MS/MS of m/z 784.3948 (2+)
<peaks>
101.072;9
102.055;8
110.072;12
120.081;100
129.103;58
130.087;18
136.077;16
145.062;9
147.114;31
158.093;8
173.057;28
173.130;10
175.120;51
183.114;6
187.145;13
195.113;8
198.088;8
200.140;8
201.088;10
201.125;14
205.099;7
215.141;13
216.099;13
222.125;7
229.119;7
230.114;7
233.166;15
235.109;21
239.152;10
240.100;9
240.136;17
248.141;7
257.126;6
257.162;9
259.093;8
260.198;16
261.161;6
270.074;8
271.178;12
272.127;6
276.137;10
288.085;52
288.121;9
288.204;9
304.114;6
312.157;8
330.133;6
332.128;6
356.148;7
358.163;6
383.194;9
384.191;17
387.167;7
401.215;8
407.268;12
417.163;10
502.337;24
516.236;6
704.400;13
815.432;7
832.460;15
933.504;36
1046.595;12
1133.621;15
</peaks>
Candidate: DGDFSLTQSDTILR, probability 99%
Modifications: none; Precursor error: +14.3 ppm; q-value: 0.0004; Source protein: glutathione transferase (CSKR_110693, A0A8T1LZY7); Neutral mass: 1566.775 Da
Peak assignments: 101.07 immonium Q; 120.08 immonium F; 145.06 a2; 158.09 y1-17; 173.06 b2; 173.13 int(SL-28); 175.12 y1; 183.11 int(SL-18); 187.15 int(LT-28); 198.09 int(QS-18); 201.13 int(SL); 215.14 int(LT); 216.10 int(QS); 230.11 int(TQ); 235.11 int(FS); 270.07 b3-18; 271.18 y2-17; 288.09 b3; 288.20 y2; 304.11 int(SDT); 502.34 y4; 704.40 y6; 815.43 y7-17; 832.46 y7; 933.50 y8; 1046.60 y9; 1133.62 y10

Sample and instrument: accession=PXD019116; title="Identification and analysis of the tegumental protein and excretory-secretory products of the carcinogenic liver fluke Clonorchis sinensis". The study covers Rattus norvegicus and Clonorchis sinensis. Recorded for this sample: time: adult stage. Proteins were digested with trypsin. Instrument of acquisition: LTQ Orbitrap Elite.